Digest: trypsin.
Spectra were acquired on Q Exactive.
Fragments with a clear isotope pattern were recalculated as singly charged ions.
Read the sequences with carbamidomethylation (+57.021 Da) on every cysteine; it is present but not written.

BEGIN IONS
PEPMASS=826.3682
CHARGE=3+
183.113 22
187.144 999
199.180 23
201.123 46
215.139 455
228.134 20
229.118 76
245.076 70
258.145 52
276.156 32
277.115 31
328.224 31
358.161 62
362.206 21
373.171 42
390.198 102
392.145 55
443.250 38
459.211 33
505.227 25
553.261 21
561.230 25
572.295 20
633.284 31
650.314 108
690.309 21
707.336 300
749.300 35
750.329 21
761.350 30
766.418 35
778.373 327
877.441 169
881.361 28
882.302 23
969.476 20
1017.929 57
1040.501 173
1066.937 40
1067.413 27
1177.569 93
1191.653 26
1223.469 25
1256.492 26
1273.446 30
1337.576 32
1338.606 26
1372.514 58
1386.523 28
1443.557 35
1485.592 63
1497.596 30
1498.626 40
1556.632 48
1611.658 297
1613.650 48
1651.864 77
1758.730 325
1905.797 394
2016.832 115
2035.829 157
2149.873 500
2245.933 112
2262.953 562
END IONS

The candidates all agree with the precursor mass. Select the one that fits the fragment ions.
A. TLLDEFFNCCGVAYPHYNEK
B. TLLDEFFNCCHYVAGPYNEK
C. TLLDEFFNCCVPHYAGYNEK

Choice B, TLLDEFFNCCHYVAGPYNEK. For the b and y ions, the match counts are 17 for A, 20 for B and 16 for C.

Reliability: almost certain
Annotated peaks:
276.156	y2
390.198	y3
553.261	y4
650.314	y5
707.336	y6
778.373	y7
877.441	y8
1040.501	y9
1177.569	y10
1337.576	y11
1611.658	y13
1758.730	y14
1905.797	y15
1017.929	y16 2+
2149.873	y17
2262.953	y18
215.139	b2
328.224	b3
443.250	b4
572.295	b5
258.145	y2-H2O
373.171	y3-NH3
633.284	y5-NH3
690.309	y6-NH3
761.350	y7-NH3
2016.832	y16-H2O
1066.937	y17-NH3 2+
2245.933	y18-NH3
187.144	a2
201.123	int(LD-CO)
228.134	int(VAG)
229.118	int(LD)
245.076	int(DE)
358.161	int(LDE)
392.145	int(DEF)
505.227	int(LDEF)